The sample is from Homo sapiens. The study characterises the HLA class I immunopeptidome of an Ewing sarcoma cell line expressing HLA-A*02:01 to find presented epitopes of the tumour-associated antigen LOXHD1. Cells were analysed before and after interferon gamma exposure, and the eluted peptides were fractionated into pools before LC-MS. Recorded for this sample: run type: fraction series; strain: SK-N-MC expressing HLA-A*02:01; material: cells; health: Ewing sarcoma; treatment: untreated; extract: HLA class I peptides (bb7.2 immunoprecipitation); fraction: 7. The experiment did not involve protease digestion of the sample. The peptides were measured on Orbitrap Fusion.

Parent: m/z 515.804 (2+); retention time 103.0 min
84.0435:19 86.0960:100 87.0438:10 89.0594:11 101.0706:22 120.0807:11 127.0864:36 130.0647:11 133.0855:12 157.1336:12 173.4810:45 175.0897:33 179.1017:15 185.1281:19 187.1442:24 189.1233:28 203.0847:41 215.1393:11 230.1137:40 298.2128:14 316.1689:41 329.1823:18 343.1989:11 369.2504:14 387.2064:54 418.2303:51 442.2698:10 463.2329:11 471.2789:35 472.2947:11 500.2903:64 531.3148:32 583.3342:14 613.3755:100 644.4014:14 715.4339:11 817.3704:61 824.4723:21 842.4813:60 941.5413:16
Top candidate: AMLALLTQVA
Certainty: 0.99
PTMs: none; Molecular formula: C46H83N11O13S; Share of listed intensity explained: 75%; Cleavages seen: 7 of 9; Measured neutral mass: 1029.593 Da
Fragment matches: 84.0435 imm Q-NH3; 86.0960 imm L/I; 101.0706 imm Q; 157.1336 int. LA-CO; 175.0897 a2; 185.1281 int. LA; 187.1442 int. LT-CO; 189.1233 y2; 203.0847 b2; 215.1393 int. LT; 230.1137 int. TQ; 298.2128 int. LAL; 316.1689 b3; 329.1823 int. TQV; 343.1989 int. LTQ; 387.2064 b4; 418.2303 y4; 442.2698 int. LTQV; 472.2947 a5; 500.2903 b5; 531.3148 y5; 613.3755 b6; 644.4014 y6; 715.4339 y7; 824.4723 b8-H2O; 842.4813 b8; 941.5413 b9